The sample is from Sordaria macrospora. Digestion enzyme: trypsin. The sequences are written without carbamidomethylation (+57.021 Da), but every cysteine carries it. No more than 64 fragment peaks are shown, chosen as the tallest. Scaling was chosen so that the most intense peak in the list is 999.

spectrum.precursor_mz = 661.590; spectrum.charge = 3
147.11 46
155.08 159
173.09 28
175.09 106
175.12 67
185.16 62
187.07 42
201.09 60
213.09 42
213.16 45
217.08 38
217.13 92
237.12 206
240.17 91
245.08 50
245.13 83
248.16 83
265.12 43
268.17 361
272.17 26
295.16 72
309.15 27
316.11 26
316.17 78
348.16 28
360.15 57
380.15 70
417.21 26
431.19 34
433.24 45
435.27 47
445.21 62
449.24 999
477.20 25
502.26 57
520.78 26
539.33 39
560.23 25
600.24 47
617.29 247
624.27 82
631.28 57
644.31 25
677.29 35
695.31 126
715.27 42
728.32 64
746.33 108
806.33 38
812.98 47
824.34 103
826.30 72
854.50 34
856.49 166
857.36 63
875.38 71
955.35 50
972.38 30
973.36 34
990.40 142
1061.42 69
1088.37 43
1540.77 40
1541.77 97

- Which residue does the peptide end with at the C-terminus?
  Lysine (K).

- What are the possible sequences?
  TYDPFAEADEEDS[Phospho]GQTK
Posterior probability: 98%

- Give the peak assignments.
  617.29 y6-H3PO4, 237.12 a2, 990.40 y9-H3PO4, 695.31 b6, 746.33 y7-H3PO4, 824.34 b7, 248.16 y2, 624.27 b5, 316.17 int. PFA, 826.30 y7-H2O, 875.38 y8-H3PO4, 380.15 b3, 445.21 int. PFAE, 631.28 int. PFAEAD, 502.26 y5-H3PO4, 360.15 int. DPF, 955.35 y8-H2O, 600.24 y5, 147.11 y1, 433.24 y4, 265.12 b2, 1088.37 y9, 715.27 y6, 806.33 b7-H2O, 677.29 b6-H2O, 431.19 int. DPFA, 973.36 y8, 348.16 int. FAE, 309.15 y6-H3PO4^2, 316.11 int. EAD, 477.20 b4

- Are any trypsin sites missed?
  Count: 0.

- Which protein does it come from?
  SUI1 domain-containing protein (SMACR_05425, A0A8S8ZEB6), residues 118 to 134.

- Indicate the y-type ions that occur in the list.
  y1, y2, y4, y5, y6, y8 and y9.